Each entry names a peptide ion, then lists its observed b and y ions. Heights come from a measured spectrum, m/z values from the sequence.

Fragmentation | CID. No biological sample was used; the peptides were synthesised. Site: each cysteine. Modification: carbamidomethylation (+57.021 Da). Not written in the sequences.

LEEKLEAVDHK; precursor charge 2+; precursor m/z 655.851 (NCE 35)
m=1027.5306 h=100 "b9"
m=534.7878 h=51 "y9^2+"
m=811.4308 h=38 "y7"
m=284.1717 h=32 "y2"
m=912.5037 h=22 "b8"
m=698.3468 h=21 "y6"
m=569.3042 h=20 "y5"
m=582.7984 h=20 "b10^2+"
m=613.3555 h=19 "b5"
m=742.3981 h=15 "b6"
m=939.5258 h=13 "y8"
m=1164.5895 h=11 "b10"
m=399.1987 h=10 "y3"
m=813.4352 h=10 "b7"
m=1068.5684 h=10 "y9"
m=243.1339 h=8 "b2"
m=372.1765 h=7 "b3"
m=500.2715 h=7 "b4"
m=498.2671 h=6 "y4"
m=599.3091 h=6 "y10^2+"
m=470.2665 h=4 "y8^2+"
m=285.1557 h=3 "y5^2+"
m=371.7027 h=3 "b6^2+"

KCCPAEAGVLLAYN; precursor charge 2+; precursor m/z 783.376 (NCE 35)
m=635.8177 h=100 "b12^2+"
m=717.3494 h=93 "b13^2+"
m=1199.5912 h=68 "b11"
m=1270.6283 h=68 "b12"
m=973.4230 h=62 "b9"
m=1086.5071 h=50 "b10"
m=746.2960 h=44 "b6"
m=296.1241 h=34 "y2"
m=593.3293 h=32 "y5"
m=749.4192 h=31 "y7"
m=817.3331 h=31 "b7"
m=600.2992 h=20 "b11^2+"
m=617.2534 h=20 "b5"
m=820.4564 h=20 "y8"
m=367.1612 h=17 "y3"
m=480.2453 h=13 "y4"
m=449.1635 h=12 "b3"
m=1117.5887 h=12 "y11"
m=949.4989 h=8 "y9"
m=874.3546 h=7 "b8"
m=692.3978 h=5 "y6"
m=543.7571 h=4 "b10^2+"
m=546.2163 h=4 "b4"
m=1277.6195 h=3 "y12"
m=1433.6915 h=3 "b13"
m=289.1329 h=2 "b2"
m=409.1702 h=2 "b7^2+"
m=437.6809 h=2 "b8^2+"
m=487.2151 h=2 "b9^2+"
m=1020.5360 h=2 "y10"

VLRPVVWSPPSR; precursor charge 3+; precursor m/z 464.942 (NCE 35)
m=456.2565 h=100 "y4"
m=425.7685 h=94 "b7^2+"
m=365.1876 h=65 "y6^2+"
m=664.4504 h=56 "b6"
m=543.2885 h=55 "y5"
m=228.6319 h=40 "y4^2+"
m=272.1479 h=31 "y5^2+"
m=332.7289 h=23 "b6^2+"
m=359.2037 h=22 "y3"
m=850.5298 h=16 "b7"
m=729.3679 h=14 "y6"
m=565.3820 h=12 "b5"
m=937.5618 h=12 "b8"
m=590.8329 h=7 "y10^2+"
m=517.8109 h=6 "b9^2+"
m=566.3373 h=5 "b10^2+"
m=185.1341 h=4 "b3^2+"
m=414.7218 h=3 "y7^2+"
m=213.1598 h=2 "b2"
m=369.2609 h=2 "b3"
m=262.1510 h=1 "y2"
m=283.1947 h=1 "b5^2+"
m=469.2845 h=1 "b8^2+"
m=512.7823 h=1 "y9^2+"
m=647.3749 h=1 "y11^2+"

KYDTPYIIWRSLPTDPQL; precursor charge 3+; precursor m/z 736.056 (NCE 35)
m=768.9141 h=100 "b12^2+"
m=925.4778 h=69 "b15^2+"
m=670.3406 h=41 "y6"
m=1038.0334 h=19 "b17^2+"
m=357.2133 h=11 "y3"
m=1039.5333 h=11 "y17^2+"
m=668.8561 h=10 "b10^2+"
m=867.9643 h=9 "b14^2+"
m=712.3721 h=5 "b11^2+"
m=974.0042 h=4 "b16^2+"
m=817.4405 h=3 "b13^2+"
m=870.4567 h=3 "y8"
m=472.2402 h=2 "y4"
m=783.4247 h=2 "y7"
m=605.2930 h=1 "b5"
m=881.4404 h=1 "b7"
m=994.5244 h=1 "b8"

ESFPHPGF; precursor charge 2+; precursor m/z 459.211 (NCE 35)
m=701.3406 h=100 "y6"
m=554.2722 h=96 "y5"
m=217.0819 h=76 "b2"
m=320.1605 h=26 "y3"
m=376.6718 h=24 "b7^2+"
m=364.1503 h=23 "b3"
m=351.1739 h=22 "y6^2+"
m=166.0863 h=12 "y1"
m=598.2620 h=10 "b5"
m=752.3362 h=8 "b7"
m=277.6397 h=6 "y5^2+"
m=394.6899 h=3 "y7^2+"
m=348.1610 h=2 "b6^2+"
m=229.1133 h=1 "y4^2+"

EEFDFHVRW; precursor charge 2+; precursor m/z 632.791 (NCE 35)
m=503.7483 h=100 "y7^2+"
m=597.3256 h=87 "y4"
m=530.7460 h=73 "b8^2+"
m=361.1983 h=60 "y2"
m=460.2667 h=53 "y3"
m=744.3940 h=53 "y5"
m=859.4210 h=40 "y6"
m=372.7007 h=33 "y5^2+"
m=1006.4894 h=33 "y7"
m=568.2696 h=27 "y8^2+"
m=904.3835 h=27 "b7"
m=805.3151 h=20 "b6"
m=259.0925 h=13 "b2"
m=430.2141 h=13 "y6^2+"
m=1060.4846 h=13 "b8"
m=205.0972 h=7 "y1"
m=521.1878 h=7 "b4"